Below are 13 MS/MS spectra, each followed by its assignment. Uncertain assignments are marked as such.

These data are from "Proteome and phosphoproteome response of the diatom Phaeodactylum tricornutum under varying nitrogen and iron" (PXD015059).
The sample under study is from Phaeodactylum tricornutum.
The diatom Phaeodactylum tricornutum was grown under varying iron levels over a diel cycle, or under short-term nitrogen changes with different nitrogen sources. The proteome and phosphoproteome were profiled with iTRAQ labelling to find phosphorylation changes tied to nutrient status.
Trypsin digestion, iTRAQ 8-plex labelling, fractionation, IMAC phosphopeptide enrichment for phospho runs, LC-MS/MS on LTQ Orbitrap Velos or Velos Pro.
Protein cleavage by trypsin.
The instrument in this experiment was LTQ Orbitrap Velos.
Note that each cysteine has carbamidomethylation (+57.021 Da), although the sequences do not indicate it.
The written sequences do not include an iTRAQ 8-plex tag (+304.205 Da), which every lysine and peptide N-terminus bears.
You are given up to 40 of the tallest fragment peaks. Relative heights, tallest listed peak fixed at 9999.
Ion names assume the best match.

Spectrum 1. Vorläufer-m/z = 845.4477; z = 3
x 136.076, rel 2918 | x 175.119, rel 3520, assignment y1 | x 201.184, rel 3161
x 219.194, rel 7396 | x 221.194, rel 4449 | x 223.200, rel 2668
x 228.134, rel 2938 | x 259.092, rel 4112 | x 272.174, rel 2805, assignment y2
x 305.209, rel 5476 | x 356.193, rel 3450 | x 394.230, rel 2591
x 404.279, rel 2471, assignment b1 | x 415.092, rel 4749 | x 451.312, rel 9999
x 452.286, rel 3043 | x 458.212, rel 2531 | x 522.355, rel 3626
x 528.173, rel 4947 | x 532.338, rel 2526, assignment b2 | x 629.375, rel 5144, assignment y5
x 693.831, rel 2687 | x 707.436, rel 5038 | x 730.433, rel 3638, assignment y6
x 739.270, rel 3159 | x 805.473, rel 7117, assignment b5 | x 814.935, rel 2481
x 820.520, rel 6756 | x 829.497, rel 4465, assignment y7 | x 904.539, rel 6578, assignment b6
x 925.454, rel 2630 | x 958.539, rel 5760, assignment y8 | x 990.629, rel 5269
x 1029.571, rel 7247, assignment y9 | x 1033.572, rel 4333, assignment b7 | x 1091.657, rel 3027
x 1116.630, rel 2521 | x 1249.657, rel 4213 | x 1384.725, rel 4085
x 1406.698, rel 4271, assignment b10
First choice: VQTTAVEEEDVAEVTPLFPR
How sure: 99%

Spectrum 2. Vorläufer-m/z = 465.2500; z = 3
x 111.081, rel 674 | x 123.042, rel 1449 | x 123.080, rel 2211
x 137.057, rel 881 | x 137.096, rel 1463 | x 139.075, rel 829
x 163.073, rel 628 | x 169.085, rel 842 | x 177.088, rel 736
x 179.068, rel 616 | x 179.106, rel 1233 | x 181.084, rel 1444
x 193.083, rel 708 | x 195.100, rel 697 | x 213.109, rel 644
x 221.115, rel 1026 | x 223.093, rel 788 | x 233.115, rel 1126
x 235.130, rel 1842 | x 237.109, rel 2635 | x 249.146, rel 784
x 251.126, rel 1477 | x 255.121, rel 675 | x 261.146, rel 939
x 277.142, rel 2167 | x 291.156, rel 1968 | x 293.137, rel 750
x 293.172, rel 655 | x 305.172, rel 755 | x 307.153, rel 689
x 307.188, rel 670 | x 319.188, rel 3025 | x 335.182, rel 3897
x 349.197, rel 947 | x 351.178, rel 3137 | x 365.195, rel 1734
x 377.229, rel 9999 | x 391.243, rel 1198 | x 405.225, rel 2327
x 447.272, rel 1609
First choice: no reliable match

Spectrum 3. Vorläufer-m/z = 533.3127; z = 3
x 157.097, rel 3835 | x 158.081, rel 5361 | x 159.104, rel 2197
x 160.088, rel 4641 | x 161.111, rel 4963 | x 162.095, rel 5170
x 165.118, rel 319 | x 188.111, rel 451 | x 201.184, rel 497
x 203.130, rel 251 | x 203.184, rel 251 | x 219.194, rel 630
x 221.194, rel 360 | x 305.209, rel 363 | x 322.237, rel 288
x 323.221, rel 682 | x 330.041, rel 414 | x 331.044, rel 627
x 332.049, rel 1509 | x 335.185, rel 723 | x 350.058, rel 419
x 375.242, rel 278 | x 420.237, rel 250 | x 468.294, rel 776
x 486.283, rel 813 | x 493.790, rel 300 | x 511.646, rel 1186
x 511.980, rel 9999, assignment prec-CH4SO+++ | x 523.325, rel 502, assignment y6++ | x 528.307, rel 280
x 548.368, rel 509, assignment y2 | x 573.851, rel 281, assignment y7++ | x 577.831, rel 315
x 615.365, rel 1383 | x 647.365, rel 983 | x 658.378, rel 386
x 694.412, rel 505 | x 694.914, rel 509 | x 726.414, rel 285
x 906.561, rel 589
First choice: M[Oxidation]TLNRNPK
How sure: 50%

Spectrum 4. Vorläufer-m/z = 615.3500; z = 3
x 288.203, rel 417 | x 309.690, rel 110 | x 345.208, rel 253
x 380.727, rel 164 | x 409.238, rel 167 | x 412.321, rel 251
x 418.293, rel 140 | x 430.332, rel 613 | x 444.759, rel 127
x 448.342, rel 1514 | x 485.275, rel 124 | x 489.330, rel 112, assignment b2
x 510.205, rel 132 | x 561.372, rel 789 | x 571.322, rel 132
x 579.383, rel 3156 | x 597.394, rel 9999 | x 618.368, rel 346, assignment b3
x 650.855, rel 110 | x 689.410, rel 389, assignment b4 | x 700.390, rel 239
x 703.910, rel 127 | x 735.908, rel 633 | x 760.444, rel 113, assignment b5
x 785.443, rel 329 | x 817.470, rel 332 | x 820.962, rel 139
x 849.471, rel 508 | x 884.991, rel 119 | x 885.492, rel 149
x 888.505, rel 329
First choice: AIEAAAKAATTAM[Oxidation]
How sure: 70%

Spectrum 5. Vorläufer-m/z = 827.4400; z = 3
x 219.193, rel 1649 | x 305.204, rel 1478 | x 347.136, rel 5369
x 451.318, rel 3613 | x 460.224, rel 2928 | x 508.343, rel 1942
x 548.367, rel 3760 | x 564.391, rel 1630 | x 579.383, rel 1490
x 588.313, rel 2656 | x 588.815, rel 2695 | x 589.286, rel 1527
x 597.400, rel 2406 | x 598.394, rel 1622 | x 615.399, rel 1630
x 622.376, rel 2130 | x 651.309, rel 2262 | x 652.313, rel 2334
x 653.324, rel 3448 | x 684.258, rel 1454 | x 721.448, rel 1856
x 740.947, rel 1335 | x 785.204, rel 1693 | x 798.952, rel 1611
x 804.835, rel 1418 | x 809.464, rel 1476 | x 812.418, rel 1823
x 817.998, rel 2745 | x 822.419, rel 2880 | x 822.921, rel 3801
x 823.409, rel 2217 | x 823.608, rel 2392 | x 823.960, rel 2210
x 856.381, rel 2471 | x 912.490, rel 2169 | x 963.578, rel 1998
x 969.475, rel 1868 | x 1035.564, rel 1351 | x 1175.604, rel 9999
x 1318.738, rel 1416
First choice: unassigned

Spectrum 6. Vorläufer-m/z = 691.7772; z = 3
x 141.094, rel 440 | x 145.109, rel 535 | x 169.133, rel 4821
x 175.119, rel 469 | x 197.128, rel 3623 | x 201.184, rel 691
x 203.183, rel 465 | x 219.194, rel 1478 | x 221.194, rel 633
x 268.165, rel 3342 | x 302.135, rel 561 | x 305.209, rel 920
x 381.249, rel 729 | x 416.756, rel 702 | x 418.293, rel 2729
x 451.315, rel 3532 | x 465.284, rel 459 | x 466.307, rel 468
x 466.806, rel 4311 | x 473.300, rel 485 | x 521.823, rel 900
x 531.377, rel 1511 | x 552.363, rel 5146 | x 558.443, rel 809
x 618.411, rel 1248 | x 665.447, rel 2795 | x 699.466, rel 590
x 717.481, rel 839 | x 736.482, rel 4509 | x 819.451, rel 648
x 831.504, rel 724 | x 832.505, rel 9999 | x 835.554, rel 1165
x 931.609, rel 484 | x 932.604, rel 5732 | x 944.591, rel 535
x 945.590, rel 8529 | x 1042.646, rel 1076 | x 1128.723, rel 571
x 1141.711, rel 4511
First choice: no peptide assigned

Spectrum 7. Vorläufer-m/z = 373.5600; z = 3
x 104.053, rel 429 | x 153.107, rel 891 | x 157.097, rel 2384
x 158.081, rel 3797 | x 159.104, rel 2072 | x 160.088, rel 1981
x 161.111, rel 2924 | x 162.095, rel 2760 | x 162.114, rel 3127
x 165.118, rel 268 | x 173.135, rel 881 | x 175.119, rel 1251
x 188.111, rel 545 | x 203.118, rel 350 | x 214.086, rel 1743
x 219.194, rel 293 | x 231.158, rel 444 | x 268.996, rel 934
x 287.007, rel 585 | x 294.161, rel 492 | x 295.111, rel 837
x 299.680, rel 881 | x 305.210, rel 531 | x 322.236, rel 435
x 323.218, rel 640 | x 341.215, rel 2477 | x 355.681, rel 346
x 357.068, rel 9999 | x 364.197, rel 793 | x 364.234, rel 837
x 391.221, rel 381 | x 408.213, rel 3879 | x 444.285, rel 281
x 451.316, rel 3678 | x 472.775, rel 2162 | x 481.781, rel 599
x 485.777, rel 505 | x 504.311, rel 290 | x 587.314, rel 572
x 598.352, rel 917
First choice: no reliable match

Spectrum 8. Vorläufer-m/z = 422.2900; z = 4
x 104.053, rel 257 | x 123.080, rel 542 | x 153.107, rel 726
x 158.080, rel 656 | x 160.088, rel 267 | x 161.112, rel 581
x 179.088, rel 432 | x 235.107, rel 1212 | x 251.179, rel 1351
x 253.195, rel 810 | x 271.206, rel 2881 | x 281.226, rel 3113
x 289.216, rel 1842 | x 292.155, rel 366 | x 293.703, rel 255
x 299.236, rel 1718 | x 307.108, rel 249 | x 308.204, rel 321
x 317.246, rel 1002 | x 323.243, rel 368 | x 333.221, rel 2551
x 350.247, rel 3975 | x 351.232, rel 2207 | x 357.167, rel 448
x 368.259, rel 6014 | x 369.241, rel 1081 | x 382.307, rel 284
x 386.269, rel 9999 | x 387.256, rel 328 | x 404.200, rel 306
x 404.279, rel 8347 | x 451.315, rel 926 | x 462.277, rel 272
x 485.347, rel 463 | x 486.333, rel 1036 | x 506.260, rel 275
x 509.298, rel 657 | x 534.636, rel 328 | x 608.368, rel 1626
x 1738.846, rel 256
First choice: none found

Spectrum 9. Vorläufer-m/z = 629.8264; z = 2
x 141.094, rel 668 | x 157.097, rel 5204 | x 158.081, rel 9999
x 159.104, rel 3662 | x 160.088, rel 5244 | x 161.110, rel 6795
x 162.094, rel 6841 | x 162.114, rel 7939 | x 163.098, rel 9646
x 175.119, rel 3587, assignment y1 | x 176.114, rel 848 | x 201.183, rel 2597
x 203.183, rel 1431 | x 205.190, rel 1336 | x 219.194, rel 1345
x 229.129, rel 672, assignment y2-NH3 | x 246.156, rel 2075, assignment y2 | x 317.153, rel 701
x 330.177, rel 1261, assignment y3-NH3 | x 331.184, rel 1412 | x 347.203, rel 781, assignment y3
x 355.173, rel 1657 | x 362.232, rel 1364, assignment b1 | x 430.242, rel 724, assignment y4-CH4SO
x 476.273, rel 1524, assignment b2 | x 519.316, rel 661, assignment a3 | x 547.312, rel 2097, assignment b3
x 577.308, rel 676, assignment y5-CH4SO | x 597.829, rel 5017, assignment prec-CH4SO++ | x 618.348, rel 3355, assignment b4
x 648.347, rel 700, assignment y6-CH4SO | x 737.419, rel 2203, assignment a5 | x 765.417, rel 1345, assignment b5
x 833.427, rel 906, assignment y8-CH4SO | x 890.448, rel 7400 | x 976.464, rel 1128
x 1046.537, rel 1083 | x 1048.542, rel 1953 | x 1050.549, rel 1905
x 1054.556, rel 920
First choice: GNAAFM[Oxidation]TAR
How sure: 99%

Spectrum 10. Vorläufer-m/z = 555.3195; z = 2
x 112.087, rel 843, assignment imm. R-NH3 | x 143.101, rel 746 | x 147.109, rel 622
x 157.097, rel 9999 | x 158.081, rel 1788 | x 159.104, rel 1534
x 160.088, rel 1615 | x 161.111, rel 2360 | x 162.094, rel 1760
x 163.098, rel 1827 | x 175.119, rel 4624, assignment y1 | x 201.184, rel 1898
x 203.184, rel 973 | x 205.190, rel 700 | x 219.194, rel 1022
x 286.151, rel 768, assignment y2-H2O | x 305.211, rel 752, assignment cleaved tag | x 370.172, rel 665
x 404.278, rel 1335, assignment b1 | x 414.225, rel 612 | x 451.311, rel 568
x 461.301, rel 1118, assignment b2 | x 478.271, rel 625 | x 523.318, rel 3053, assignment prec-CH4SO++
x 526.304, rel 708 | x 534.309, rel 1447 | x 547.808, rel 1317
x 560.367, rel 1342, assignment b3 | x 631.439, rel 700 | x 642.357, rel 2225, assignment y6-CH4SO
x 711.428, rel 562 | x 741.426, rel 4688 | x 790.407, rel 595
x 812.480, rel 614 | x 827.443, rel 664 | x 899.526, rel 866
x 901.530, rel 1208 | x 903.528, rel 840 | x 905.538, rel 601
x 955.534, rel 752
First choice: VGVVM[Oxidation]ER
How sure: 55%

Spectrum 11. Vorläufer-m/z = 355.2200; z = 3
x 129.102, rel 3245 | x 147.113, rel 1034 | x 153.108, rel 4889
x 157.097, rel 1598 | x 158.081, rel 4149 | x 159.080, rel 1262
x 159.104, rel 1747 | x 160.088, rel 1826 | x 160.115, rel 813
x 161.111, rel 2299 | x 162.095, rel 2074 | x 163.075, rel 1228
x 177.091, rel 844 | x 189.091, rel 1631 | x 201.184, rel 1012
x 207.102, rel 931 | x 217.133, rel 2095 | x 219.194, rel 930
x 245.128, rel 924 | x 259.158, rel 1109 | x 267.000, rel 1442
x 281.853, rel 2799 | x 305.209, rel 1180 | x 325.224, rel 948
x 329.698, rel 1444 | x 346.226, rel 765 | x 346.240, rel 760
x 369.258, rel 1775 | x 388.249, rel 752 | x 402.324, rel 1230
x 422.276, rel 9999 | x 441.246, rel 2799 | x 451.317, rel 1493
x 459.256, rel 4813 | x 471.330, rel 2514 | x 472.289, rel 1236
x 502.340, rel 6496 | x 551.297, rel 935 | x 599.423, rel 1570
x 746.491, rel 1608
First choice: no peptide assigned

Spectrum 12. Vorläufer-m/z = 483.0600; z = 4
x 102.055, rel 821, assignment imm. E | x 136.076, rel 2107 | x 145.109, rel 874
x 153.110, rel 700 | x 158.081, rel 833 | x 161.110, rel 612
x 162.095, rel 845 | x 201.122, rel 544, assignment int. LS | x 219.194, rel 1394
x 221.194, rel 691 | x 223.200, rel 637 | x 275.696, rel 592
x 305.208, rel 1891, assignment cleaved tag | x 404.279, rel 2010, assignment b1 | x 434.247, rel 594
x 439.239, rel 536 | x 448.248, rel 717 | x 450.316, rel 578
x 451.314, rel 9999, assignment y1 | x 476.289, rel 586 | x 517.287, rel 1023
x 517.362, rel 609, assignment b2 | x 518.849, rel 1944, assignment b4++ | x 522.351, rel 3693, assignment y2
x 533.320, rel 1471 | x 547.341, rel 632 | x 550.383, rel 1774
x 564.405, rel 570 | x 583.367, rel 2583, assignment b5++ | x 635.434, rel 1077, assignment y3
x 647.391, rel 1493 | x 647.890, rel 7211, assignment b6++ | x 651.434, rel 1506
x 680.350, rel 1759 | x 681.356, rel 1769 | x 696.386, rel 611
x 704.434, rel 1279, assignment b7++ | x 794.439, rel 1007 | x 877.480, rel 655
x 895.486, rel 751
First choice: VLSKEELAK
How sure: 98%

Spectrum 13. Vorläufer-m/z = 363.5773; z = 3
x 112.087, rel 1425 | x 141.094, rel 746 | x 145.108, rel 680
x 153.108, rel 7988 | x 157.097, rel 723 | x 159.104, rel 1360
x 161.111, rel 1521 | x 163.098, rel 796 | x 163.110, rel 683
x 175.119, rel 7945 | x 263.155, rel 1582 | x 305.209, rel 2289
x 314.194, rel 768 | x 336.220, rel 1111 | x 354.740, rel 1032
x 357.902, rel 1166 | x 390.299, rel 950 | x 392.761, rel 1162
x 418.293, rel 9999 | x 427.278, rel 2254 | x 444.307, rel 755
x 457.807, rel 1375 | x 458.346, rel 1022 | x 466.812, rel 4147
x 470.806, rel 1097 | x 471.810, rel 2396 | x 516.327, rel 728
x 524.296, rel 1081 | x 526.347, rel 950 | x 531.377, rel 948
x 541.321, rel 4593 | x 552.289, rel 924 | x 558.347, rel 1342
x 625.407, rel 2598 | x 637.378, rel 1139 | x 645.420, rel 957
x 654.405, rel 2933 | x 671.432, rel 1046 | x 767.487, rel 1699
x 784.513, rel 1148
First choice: no peptide assigned